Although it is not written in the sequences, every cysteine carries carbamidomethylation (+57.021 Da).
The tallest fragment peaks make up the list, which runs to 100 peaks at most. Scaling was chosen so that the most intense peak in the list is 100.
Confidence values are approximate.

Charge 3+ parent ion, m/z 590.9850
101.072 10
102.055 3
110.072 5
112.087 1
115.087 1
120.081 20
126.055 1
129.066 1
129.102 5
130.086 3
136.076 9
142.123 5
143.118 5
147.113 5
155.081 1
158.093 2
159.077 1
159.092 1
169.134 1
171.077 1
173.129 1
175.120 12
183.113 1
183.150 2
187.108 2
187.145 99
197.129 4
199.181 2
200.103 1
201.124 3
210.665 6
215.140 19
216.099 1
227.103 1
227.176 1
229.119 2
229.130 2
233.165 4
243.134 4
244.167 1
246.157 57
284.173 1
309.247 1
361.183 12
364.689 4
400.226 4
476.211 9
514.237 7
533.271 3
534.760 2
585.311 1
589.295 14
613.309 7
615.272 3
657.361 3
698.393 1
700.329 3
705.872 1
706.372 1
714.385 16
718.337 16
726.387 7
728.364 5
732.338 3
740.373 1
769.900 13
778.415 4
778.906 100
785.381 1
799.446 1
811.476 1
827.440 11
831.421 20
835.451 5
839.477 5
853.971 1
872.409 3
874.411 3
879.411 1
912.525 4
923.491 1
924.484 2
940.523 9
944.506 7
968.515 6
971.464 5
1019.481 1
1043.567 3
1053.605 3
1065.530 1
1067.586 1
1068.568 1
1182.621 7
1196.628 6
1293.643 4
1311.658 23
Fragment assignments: immonium E = 102.06 | immonium R-NH3 = 112.09 | y1-NH3 = 158.09 | y1 = 175.12 | a2 = 187.15 | b2-H2O = 197.13 | internal-IL-CO = 199.18 | internal-ID-CO = 201.12 | b2 = 215.14 | internal-IL = 227.18 | internal-ID = 229.12 | y2-NH3 = 229.13 | internal-IE = 243.13 | y2 = 246.16 | y3 = 361.18 | b6^2 = 364.69 | y4 = 476.21 | internal-ENNR = 514.24 | prec-NH3^3 = 585.31 | y5 = 589.30 | y11^2 = 657.36 | y6-H2O = 700.33 | y12^2 = 714.39 | y6 = 718.34 | b6 = 728.36 | y13-H2O^2 = 769.90 | y13^2 = 778.91 | a7 = 799.45 | b7 = 827.44 | y7 = 831.42 | y14^2 = 835.45 | a8 = 912.53 | b8-NH3 = 923.49 | b8 = 940.52 | y8 = 944.51 | y9 = 1043.57 | b9 = 1053.61
Matches:
- TIENNRVILEIDN[+0.9840]AR [firm, 99%]
Calculated monoisotopic mass: 1769.9272 Da
Share of listed intensity explained: 69%
Backbone bonds with an ion: 13 of 14
Protein: Keratin, type I cytoskeletal 13 (KRT13, P13646)
Neutral mass: 1769.933 Da

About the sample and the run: The sample material stems from Homo sapiens. The sample: material: stimulated saliva; extract: LysC and trypsin digest; method: nano-LC C18 reversed phase, Q Exactive HF, top12 DDA HCD. Fragmentation = HCD.